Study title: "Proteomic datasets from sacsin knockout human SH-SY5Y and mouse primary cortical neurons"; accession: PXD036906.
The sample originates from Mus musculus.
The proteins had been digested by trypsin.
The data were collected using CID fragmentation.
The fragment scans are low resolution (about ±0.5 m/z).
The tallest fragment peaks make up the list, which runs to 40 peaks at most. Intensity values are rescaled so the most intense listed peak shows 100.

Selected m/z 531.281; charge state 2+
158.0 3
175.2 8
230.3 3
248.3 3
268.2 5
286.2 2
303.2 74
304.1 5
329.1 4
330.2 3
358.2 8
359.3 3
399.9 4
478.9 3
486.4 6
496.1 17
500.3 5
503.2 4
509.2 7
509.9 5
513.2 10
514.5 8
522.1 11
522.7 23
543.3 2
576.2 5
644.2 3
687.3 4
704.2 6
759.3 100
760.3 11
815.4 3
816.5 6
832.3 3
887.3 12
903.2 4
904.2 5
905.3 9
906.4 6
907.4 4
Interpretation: [TMT6plex]-QQGTDGAR
Match confidence: 0.99
Mods: a TMT 6/10/11-plex tag on the N-terminus
Elemental formula: C39[13C]4H73N14[15N]O16
Bonds covered: 7 of 7
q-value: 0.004
Stretches of unproven order: none
Peak annotations: b5 (759.3); y3 (303.2); b7 (887.3); b5 iso1 (760.3); precursor-H2O 2+ (522.1); y1 (175.2); b1 (358.2); y7 (704.2); b2 (486.4); b6 (816.5); y6 (576.2); y7-NH3 (687.3); b4 (644.2); y1-NH3 (158.0); b3 (543.3); y3-NH3 (286.2)